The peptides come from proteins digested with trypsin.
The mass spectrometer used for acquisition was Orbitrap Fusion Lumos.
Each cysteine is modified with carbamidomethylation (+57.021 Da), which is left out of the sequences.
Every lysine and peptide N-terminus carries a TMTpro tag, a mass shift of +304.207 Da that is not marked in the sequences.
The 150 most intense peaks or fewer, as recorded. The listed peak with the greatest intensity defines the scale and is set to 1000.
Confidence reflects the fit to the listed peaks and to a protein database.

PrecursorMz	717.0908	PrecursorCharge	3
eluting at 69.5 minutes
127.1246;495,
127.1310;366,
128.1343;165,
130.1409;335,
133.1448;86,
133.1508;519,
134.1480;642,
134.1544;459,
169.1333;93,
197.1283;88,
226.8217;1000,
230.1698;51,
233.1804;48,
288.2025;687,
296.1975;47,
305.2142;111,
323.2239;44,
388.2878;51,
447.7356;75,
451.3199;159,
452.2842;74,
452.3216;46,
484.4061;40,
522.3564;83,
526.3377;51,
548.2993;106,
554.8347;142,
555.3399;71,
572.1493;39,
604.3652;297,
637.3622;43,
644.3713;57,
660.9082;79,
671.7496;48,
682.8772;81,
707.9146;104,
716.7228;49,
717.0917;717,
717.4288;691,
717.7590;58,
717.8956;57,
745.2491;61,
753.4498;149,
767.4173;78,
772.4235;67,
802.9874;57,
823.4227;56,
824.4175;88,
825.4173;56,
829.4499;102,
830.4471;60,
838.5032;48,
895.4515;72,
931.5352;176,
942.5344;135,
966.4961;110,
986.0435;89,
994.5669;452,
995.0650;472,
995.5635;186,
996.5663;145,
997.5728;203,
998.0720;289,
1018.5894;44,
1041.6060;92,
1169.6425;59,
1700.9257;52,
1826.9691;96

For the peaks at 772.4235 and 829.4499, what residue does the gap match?
They sit 57.0264 apart, and that matches glycine (G) (residue mass 57.0215).

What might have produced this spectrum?
GADKQVIGQVAADLR
Assignment confidence: secure
Could also be: nothing close

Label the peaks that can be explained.
reporter = 127.1246; reporter = 127.1310; reporter = 128.1343; reporter = 130.1409; reporter = 133.1448; reporter = 133.1508; reporter = 134.1480; reporter = 134.1544; y(2) = 288.2025; cleaved tag = 305.2142; b(3) = 548.2993; b(5)^2 = 554.8347; b(5)^2 isotope = 555.3399; b(6)^2 = 604.3652; y(6) = 644.3713; b(7)^2 = 660.9082; p^3 = 717.0917; p^3 isotope = 717.4288; p^3 2nd isotope = 717.7590; b(9)^2 = 753.4498; y(7) = 772.4235; b(10)^2 = 802.9874; y(8) = 829.4499; y(8) isotope = 830.4471; b(11)^2 = 838.5032; b(13)^2 = 931.5352; y(9) = 942.5344; y(10) = 1041.6060

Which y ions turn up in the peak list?
y2, y6, y7, y8, y9 and y10.

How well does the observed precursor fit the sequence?
The error is -0.3 ppm, given a calculated m/z of 717.0910.

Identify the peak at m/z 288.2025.
The ion observed at m/z 288.2025 is y(2). It represents the last 2 residues (LR), charge 1+.

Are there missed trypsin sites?
1, located after K4.